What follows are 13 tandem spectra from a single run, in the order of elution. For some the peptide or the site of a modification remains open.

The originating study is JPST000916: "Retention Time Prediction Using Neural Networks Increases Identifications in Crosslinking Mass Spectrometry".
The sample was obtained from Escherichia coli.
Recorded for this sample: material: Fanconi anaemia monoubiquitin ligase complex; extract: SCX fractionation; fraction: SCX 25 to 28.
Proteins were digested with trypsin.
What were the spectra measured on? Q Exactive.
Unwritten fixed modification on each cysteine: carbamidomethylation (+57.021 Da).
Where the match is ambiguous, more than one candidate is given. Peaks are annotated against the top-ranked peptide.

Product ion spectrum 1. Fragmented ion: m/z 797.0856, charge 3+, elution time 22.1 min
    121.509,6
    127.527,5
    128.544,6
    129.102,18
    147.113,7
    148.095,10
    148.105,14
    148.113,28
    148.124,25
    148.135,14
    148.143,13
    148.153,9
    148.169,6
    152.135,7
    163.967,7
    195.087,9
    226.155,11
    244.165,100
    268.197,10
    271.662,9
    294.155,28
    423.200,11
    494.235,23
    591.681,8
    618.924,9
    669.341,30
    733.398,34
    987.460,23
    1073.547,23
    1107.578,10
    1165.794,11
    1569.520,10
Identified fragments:
  147.11 y1 +K
  244.17 y2 +P
  294.16 b3 +GVH
  423.20 b4 +E
  987.46 b10
  494.24 b10++
  1073.55 b20++
  226.16 y2-H2O
  129.10 a2
  195.09 internal-GH
Interpretation: GVHEGHVAAEVIAGKKHYFDPK - low, 60%

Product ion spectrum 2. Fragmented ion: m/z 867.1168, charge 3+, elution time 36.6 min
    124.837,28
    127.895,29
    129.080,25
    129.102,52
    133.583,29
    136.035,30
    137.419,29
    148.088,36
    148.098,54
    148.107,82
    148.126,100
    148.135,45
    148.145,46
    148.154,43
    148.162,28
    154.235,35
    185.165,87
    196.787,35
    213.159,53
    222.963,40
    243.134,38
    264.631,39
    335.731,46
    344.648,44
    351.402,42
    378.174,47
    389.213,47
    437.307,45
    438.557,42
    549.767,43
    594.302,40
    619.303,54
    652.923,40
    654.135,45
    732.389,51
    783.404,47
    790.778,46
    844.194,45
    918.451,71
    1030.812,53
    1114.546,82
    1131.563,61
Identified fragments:
  389.21 y3 +NQK
  619.30 y5 +TE
  732.39 y6 +L
  918.45 y8 +DA
  1131.56 y10 +NV
  213.16 b2 +LV
  1114.55 b10
  129.10 y1-H2O
  783.40 b15-NH3++
  185.17 a2
Interpretation: LVYEHTAKGDVAALNVDALTENQK - fairly high, 90%
Theoretical neutral mass: 2598.3289 Da
Matched intensity: 31%
Protein: Leucine--tRNA ligase (leuS, P07813)
Order not shown by the fragments: L1-V2, Y3-D10, V11-L14, N15-V16, D17-A18, T20-E21, N22-K24

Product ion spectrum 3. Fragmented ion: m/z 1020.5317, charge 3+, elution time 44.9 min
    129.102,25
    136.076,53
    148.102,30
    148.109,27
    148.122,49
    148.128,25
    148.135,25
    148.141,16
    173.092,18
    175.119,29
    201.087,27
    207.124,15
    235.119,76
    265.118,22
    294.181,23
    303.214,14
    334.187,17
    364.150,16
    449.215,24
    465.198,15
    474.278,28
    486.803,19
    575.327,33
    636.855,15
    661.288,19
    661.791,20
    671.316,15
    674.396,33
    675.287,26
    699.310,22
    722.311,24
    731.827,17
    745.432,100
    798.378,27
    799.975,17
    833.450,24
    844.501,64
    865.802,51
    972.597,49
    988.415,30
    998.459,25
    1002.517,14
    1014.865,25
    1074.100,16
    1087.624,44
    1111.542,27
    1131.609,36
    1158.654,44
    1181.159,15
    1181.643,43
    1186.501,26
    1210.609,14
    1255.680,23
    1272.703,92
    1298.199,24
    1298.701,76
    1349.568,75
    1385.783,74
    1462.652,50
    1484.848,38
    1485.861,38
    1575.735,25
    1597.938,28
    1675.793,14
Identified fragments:
  175.12 y1 +R
  303.21 y2 +K
  474.28 y4 +GN
  575.33 y5 +T
  674.40 y6 +V
  745.43 y7 +A
  844.50 y8 +V
  972.60 y9 +K
  486.80 y9++
  1087.62 y10 +D
  1158.65 y11 +A
  1272.70 y12 +N
  636.86 y12++
  1385.78 y13 +L
  1484.85 y14 +V
  1597.94 y15 +I
  1074.10 y20++
  1131.61 y21++ +D
  1298.20 y24++ +PHV
  201.09 b2 +AE
  364.15 b3 +Y
  465.20 b4 +T
  699.31 b6 +PH
  798.38 b7 +V
  1186.50 b11
  1349.57 b12 +Y
  675.29 b12++
  1462.65 b13 +I
  731.83 b13++
  1575.74 b14 +I
  1255.68 y12-NH3
  173.09 a2
  671.32 a6
  1014.87 precursor-NH3+++
  207.12 internal-PH-CO
  235.12 internal-PH
  265.12 internal-YT
  334.19 internal-PHV
  449.22 internal-PHVD
  136.08 Y immonium
  1485.86 y14 iso1
Interpretation: AEYTPHVDTGDYIIVLNADKVAVTGNKR - high, 99%
Theoretical neutral mass: 3058.5724 Da
Matched intensity: 69%
Protein: Large ribosomal subunit protein uL13 (rplM, P0AA12)
Order not shown by the fragments: A1-E2, P5-H6, T9-D11, G25-N26

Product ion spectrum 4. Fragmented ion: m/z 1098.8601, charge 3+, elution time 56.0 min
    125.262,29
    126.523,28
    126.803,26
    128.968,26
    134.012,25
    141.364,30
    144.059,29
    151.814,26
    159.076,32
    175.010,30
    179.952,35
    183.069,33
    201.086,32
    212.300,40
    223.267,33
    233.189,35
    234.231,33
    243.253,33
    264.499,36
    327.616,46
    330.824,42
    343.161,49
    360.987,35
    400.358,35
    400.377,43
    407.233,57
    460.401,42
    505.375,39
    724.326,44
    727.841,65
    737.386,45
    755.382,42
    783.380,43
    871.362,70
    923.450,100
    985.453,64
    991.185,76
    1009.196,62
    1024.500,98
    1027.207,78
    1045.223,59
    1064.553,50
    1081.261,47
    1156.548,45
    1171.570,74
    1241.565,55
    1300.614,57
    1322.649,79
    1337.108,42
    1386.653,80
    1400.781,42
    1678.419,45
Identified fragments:
  407.23 y3 +M(ox)LK
  737.39 y7
  923.45 y9 +GE
  1024.50 y10 +T
  1171.57 y11 +F
  1386.65 y14 +SGA
  201.09 b2 +EA
  724.33 b7
  871.36 b8 +M(ox)
  343.16 internal-DLN
Interpretation: EAEGSHIM(ox)LGAQNVDLNLSGAFTGETSAAM(ox)LK - fairly high, 90%
Theoretical neutral mass: 3293.5544 Da
Matched intensity: 27%
Protein: Triosephosphate isomerase (tpiA, P0A860)
Order not shown by the fragments: E1-A2, E3-I7, L9-L18, S19-A21, G24-E25, T26-A29, M30-K32

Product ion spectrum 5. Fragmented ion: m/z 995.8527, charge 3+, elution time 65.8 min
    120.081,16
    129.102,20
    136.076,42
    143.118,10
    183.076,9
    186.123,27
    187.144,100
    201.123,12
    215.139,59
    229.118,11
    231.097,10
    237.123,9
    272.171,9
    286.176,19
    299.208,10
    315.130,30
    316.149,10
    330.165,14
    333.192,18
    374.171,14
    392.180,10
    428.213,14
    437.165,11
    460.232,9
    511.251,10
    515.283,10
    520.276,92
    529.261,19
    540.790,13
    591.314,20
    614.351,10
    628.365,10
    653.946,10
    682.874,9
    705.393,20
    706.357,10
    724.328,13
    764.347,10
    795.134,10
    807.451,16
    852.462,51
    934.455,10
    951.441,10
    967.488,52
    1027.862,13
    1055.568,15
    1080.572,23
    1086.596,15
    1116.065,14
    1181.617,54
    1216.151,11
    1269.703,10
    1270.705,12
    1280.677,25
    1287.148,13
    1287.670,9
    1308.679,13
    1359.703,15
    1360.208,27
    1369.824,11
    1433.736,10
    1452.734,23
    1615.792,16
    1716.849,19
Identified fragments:
  520.28 y4
  705.39 y6 +GK
  852.46 y7 +F
  967.49 y8 +D
  1080.57 y9 +L
  540.79 y9++
  1181.62 y10 +T
  591.31 y10++
  1280.68 y11 +V
  1452.73 y13 +GD
  1615.79 y14 +Y
  1716.85 y15 +T
  1116.07 y20++
  215.14 b2 +TL
  286.18 b3 +A
  529.26 b5 +QD
  1269.70 b12
  129.10 y1-H2O
  1433.74 y26-H2O++
  511.25 b5-H2O
  187.14 a2
  186.12 internal-GK
  201.12 internal-VT
  229.12 internal-DI
  231.10 internal-TE
  299.21 internal-LGK
  315.13 internal-AQD
  316.15 internal-DVT
  330.17 internal-TEV
  333.19 internal-FGK
  374.17 internal-PFE
  428.21 internal-LAQD
  437.17 internal-TYGD
  120.08 F immonium
  136.08 Y immonium
  1270.71 b12 iso1
Interpretation: TLAQDILGKTEVTYGDVTLDFGKPFEK - high, 99%
Theoretical neutral mass: 2984.5383 Da
Matched intensity: 74%
Protein: Lysine--tRNA ligase (lysS, Q8XD57)
Order not shown by the fragments: T1-L2, Q4-D5, G8-V12, G15-D16, G22-K23, P24-K27

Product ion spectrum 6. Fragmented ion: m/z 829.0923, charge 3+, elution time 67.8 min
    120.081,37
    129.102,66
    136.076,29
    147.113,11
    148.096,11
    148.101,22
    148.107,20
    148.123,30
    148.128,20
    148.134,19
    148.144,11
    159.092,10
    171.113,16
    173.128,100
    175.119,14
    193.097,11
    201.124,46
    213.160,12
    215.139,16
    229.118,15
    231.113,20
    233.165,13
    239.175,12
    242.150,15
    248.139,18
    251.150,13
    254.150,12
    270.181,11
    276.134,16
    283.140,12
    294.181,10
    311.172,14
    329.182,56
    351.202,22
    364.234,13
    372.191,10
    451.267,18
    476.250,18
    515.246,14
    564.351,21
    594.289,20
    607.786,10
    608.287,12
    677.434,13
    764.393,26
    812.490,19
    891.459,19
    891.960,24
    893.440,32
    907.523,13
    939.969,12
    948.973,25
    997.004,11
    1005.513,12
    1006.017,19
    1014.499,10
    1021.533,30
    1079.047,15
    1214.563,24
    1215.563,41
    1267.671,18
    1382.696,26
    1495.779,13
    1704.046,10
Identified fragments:
  147.11 y1 +K
  294.18 y2 +F
  351.20 y3 +G
  594.29 y5 +NE
  764.39 y7 +GL
  893.44 y8 +E
  1021.53 y9 +K
  1267.67 y11 +FV
  1382.70 y12 +D
  1495.78 y13 +L
  891.46 y16++ +GTQ
  948.97 y17++ +D
  1005.51 y18++ +L
  1079.05 y19++ +F
  201.12 b2 +SL
  329.18 b3 +Q
  476.25 b4 +F
  129.10 y1-H2O
  939.97 y17-H2O++
  997.00 y18-NH3++
  311.17 b3-H2O
  173.13 a2
  171.11 internal-GL
  229.12 internal-LD
  242.15 internal-LQ
  248.14 internal-QF-CO
  276.13 internal-QF
  120.08 F immonium
  891.96 y16++ iso1
  1006.02 y18++ iso1
Interpretation: SLQFLDGTQLDFVKEGLNEGFK - high, 99%
Theoretical neutral mass: 2484.2537 Da
Matched intensity: 58%
Protein: Iron-binding protein IscA (iscA, P0AAD0)
Order not shown by the fragments: S1-L2, G7-Q9, F12-V13, G16-L17, N18-E19

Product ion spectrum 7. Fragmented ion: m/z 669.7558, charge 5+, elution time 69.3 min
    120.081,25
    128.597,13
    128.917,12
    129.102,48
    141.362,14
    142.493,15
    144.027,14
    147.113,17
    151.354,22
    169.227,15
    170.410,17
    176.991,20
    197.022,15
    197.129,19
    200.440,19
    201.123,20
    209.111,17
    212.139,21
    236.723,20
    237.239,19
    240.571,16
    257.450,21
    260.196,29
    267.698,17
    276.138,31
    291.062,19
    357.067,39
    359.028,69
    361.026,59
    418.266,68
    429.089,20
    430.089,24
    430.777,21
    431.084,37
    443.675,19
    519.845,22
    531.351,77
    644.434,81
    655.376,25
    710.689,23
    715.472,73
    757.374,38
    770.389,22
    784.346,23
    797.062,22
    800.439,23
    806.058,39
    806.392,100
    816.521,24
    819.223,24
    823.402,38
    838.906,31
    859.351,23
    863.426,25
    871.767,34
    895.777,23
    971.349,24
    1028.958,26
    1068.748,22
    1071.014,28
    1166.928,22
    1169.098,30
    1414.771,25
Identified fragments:
  147.11 y1 +K
  260.20 y2 +I
  418.27 y4 +SA
  531.35 y5 +L
  644.43 y6 +L
  715.47 y7 +A
  816.52 y8 +T
  276.14 b2 +M(ox)K
  823.40 b7
  806.06 b21+++
  129.10 y1-H2O
  201.12 y4-NH3++
  212.14 b2-CH4SO
  120.08 F immonium
  806.39 b21+++ iso1
Interpretation: M(ox)KTLGEFIVEKQHEFSHATGELTALLSAIK - fairly high, 90%
Theoretical neutral mass: 3343.7486 Da
Matched intensity: 38%
Protein: Fructose-1,6-bisphosphatase class 1 (fbp, Q8XCF0)
Order not shown by the fragments: M1-K2, T3-F7, I8-E21, S27-A28

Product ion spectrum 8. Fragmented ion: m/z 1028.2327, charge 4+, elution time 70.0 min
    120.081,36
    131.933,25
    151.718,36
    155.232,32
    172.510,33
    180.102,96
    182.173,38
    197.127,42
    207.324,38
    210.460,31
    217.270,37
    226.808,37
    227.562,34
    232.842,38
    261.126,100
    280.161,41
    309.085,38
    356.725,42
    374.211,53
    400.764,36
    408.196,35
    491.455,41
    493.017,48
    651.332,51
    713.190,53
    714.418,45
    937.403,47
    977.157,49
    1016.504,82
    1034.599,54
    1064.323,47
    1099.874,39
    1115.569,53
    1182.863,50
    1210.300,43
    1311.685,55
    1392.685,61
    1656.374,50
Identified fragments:
  651.33 y7
  1016.50 y10 +HLD
  1115.57 y11 +V
  1311.69 y13 +PV
  261.13 b2 +IM(ox)
  374.21 b3 +L
  197.13 b2-CH4SO
  408.20 internal-M(ox)LF
  120.08 F immonium
Interpretation: IM(ox)LFNETSDDFEFNADRYLFAENPVVHLDTATSGSK - low, 60%

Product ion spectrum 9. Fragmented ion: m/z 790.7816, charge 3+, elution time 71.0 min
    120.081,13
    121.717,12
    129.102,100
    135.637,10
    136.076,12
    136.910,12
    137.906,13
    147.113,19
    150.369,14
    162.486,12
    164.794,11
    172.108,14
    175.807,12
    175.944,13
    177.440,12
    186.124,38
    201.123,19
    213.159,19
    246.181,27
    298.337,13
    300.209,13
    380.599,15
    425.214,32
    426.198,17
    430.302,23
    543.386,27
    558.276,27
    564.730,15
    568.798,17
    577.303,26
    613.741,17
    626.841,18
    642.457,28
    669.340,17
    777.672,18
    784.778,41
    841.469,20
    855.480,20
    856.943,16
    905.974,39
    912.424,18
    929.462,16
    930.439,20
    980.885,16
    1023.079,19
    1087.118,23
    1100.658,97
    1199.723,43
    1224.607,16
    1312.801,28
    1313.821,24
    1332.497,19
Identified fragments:
  147.11 y1 +K
  246.18 y2 +V
  430.30 y4 +AL
  543.39 y5 +I
  642.46 y6 +V
  1100.66 y10
  1199.72 y11 +V
  1312.80 y12 +L
  930.44 b9
  129.10 y1-H2O
  425.21 b4-H2O
  426.20 b4-NH3
  669.34 b6-H2O
  912.42 b9-H2O
  577.30 b11-H2O++
  626.84 b12-H2O++
  905.97 b17-NH3++
  172.11 a2
  784.78 precursor-H2O+++
  186.12 internal-GK
  201.12 internal-VT
  213.16 internal-LV
Interpretation: QAKDIMDAGKLVTDELVIALVK - fairly high, 90%
Theoretical neutral mass: 2369.3240 Da
Matched intensity: 60%
Protein: Adenylate kinase (adk, P69442)
Order not shown by the fragments: Q1-G9, T13-L16, A19-L20

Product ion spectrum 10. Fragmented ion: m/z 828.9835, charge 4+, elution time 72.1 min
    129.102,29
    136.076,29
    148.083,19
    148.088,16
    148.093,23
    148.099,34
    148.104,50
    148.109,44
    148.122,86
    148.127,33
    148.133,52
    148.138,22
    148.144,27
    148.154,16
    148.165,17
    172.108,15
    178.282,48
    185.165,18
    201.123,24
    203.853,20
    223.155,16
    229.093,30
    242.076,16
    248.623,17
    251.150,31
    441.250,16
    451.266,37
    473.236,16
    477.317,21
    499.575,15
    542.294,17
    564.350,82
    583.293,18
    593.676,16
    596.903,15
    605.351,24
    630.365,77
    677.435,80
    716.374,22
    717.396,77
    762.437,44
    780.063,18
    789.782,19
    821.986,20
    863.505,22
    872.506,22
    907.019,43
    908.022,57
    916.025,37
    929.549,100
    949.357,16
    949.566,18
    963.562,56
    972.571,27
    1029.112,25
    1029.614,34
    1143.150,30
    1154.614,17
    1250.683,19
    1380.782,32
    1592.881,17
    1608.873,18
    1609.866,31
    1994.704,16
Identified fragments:
  630.37 y6
  717.40 y7 +S
  929.55 y9 +VL
  201.12 b2 +TV
  451.27 b4 +LH
  564.35 b5 +L
  677.44 b6 +I
  821.99 b15++
  872.51 b16++ +T
  916.03 b17++ +S
  972.57 b18++ +I
  1029.11 b19++ +I
  1143.15 b22++ +GNG
  762.44 b22+++
  129.10 y1-H2O
  863.51 b16-H2O++
  907.02 b17-H2O++
  963.56 b18-H2O++
  223.16 internal-LH-CO
  229.09 internal-GNG
  251.15 internal-LH
  477.32 internal-LHLI
  1029.61 b19++ iso1
Interpretation: TVLHLIPSGILRENVTSIIGNGVVLSPAALMK - fairly high, 90%
Theoretical neutral mass: 3311.9003 Da
Matched intensity: 48%
Protein: Adenylosuccinate synthetase (purA, P0A7D6)
Order not shown by the fragments: T1-V2, L3-H4, P7-V15, G20-G22, V24-L25, P27-K32

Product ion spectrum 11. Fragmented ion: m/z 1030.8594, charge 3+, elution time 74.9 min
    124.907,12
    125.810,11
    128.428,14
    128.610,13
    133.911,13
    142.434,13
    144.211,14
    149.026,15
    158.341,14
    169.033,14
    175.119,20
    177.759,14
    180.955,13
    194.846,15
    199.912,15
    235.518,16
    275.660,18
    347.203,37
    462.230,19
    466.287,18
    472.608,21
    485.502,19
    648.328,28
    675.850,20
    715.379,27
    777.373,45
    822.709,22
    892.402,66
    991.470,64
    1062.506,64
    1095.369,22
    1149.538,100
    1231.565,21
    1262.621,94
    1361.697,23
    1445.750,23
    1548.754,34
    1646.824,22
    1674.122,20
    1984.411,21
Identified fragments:
  175.12 y1 +R
  347.20 y3 +AT
  462.23 y4 +D
  648.33 y6 +SV
  777.37 y7 +E
  892.40 y8 +D
  991.47 y9 +V
  1062.51 y10 +A
  1149.54 y11 +S
  1262.62 y12 +I
  1361.70 y13 +V
  1646.82 y16 +VGE
  715.38 b8
Interpretation: GPGGGYLLGKDASSIAVGEVISAVDESVDATR - fairly high, 90%
Theoretical neutral mass: 3089.5517 Da
Matched intensity: 57%
Protein: HTH-type transcriptional regulator IscR (iscR, P0AGL0)
Order not shown by the fragments: G1-L8, G9-A16, V17-E19, S27-V28, A30-T31

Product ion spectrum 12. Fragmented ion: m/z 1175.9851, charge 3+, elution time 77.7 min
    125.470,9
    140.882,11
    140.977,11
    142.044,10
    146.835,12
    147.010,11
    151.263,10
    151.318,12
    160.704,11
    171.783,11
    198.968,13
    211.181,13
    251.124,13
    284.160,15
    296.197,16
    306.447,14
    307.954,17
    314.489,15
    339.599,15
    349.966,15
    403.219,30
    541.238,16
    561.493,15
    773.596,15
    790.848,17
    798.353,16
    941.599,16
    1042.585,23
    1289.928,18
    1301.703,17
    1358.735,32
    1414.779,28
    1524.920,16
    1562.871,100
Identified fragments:
  1301.70 y13
  1414.78 y14 +L
  403.22 b4
  284.16 b3-H2O
Interpretation: STLTPVVISNMDEIKELIKLSGSVTVGETPVIR - low, 60%

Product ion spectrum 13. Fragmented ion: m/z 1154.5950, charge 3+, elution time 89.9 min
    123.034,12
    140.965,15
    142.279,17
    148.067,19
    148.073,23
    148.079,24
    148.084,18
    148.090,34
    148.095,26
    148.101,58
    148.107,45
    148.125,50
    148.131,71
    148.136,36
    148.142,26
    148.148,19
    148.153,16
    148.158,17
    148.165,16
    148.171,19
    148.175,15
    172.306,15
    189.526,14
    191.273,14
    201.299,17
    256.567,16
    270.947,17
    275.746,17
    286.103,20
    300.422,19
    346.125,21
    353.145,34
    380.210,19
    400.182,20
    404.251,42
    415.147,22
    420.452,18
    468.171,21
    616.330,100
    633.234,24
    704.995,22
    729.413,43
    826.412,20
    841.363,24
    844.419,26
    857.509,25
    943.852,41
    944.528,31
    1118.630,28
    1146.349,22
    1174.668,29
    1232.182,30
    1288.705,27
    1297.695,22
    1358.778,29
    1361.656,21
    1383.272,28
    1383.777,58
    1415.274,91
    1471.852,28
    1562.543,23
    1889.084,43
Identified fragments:
  404.25 y4
  616.33 y6 +PD
  729.41 y7 +L
  857.51 y8 +K
  1358.78 y12
  1471.85 y13 +I
  1288.71 y24++
  1415.27 y27++ +PGV
  633.23 b6
  1383.27 y27-CH4SO++
  346.13 internal-TDE
  1383.78 y27-CH4SO++ iso1
Interpretation: EASTDEPGVNDLFTVGTVASILQM(ox)LKLPDGTVK - fairly high, 90%
Theoretical neutral mass: 3460.7647 Da
Matched intensity: 29%
Protein: Lon protease (lon, P0A9M0)
Order not shown by the fragments: E1-E6, P7-V9, N10-S20, L22-L25, P28-D29, G30-K33